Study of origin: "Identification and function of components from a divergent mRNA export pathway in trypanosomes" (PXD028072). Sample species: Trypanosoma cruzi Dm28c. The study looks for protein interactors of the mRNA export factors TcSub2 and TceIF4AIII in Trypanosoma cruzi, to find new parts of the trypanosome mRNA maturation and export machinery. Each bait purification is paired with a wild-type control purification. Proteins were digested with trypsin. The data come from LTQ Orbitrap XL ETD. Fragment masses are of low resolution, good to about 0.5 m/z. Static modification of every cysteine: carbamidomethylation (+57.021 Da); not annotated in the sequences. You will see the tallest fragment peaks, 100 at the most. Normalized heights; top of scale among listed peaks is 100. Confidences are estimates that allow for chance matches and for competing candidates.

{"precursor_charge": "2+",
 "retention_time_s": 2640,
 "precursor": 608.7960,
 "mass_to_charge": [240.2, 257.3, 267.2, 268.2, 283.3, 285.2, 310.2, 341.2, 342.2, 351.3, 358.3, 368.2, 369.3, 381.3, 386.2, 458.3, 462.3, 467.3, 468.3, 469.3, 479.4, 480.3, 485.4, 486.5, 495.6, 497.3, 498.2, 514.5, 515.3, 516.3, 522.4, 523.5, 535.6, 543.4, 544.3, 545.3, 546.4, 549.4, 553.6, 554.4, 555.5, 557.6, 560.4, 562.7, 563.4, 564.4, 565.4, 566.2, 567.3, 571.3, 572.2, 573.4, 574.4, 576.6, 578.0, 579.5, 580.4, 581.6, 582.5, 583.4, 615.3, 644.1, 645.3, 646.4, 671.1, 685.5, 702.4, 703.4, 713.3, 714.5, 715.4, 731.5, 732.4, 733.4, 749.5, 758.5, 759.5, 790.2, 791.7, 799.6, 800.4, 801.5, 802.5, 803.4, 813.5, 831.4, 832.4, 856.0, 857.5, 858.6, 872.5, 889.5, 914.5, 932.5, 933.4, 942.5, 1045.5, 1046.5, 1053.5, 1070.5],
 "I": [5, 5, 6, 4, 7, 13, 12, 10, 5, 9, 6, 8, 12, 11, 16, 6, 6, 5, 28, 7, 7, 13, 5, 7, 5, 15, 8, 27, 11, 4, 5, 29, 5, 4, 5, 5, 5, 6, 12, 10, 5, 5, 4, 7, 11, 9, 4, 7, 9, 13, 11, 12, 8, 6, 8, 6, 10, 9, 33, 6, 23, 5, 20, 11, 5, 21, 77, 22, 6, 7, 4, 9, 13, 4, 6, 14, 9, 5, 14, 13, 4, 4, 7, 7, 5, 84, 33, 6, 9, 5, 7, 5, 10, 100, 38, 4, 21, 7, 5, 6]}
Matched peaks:
| m/z | ion |
|---|---|
| 310.2 | y2 |
| 381.3 | y3 |
| 468.3 | y4 |
| 615.3 | y5 |
| 702.4 | y6 |
| 831.4 | y7 |
| 932.5 | y8 |
| 1045.5 | y9 |
| 523.5 | y9^2 |
| 580.4 | y10^2 |
| 285.2 | b3 |
| 386.2 | b4 |
| 749.5 | b7 |
| 1070.5 | b10 |
| 813.5 | y7-H2O |
| 267.2 | b3-H2O |
| 368.2 | b4-H2O |
| 369.3 | b4-NH3 |
| 497.3 | b5-H2O |
| 732.4 | b7-NH3 |
| 889.5 | b9-H2O |
| 1053.5 | b10-NH3 |
| 358.3 | a4 |
| 469.3 | y4 isotope |
| 703.4 | y6 isotope |
| 733.4 | b7-NH3 isotope |
| 832.4 | y7 isotope |
| 933.4 | y8 isotope |
| 1046.5 | y9 isotope |
Shortlist:
  GNLTESFSAYK | 0.99
Modifications: none
Calculated mass: 1215.5772 Da
Precursor mass error: +0.2 ppm
Share of listed intensity explained: 51%
Cleavages seen: 10 of 10
Organism: Trypanosoma cruzi
Order not fixed by the main ion series: none